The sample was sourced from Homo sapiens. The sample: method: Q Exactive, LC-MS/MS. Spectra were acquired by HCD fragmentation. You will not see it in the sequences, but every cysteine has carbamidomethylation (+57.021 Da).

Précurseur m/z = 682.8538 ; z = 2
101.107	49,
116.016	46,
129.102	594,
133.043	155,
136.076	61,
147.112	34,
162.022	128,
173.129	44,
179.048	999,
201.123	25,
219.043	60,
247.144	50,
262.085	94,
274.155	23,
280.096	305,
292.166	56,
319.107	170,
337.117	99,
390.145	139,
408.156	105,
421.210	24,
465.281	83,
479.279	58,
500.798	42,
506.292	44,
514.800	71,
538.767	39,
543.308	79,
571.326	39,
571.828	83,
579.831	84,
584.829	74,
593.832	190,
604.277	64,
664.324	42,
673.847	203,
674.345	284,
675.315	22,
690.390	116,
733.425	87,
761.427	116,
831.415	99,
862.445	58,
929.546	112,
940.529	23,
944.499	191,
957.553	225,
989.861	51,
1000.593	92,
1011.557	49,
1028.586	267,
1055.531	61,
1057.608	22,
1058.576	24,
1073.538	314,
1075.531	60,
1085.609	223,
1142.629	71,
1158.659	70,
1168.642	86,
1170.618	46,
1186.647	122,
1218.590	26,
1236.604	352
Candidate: KYELRAPVAGTC, confident, 99%
PTMs: only the fixed ones | Calculated monoisotopic mass: 1363.6918 Da | Matched intensity: 75% | Taxon: Homo sapiens | Neutral mass: 1363.693 Da | Order not shown by the fragments: P7-V8
Peak annotations: 101.107 is a1; 133.043 is immonium C(cam); 136.076 is immonium Y; 179.048 is y1; 262.085 is y2-H2O; 274.155 is b2-H2O; 280.096 is y2; 292.166 is b2; 319.107 is y3-H2O; 337.117 is y3; 390.145 is y4-H2O; 408.156 is y4; 421.210 is b3; 479.279 is b8^2; 514.800 is b9^2; 543.308 is b10^2; 584.829 is b11-H2O^2; 593.832 is b11^2; 604.277 is y6; 673.847 is prec-H2O^2; 674.345 is prec-NH3^2; 675.315 is y7; 690.390 is b5; 761.427 is b6; 831.415 is y8; 940.529 is b8-NH3; 944.499 is y9; 957.553 is b8; 1000.593 is a9; 1011.557 is b9-NH3; 1028.586 is b9; 1055.531 is y10-H2O; 1057.608 is a10; 1073.538 is y10; 1085.609 is b10; 1158.659 is a11; 1168.642 is b11-H2O; 1186.647 is b11; 1218.590 is y11-H2O; 1236.604 is y11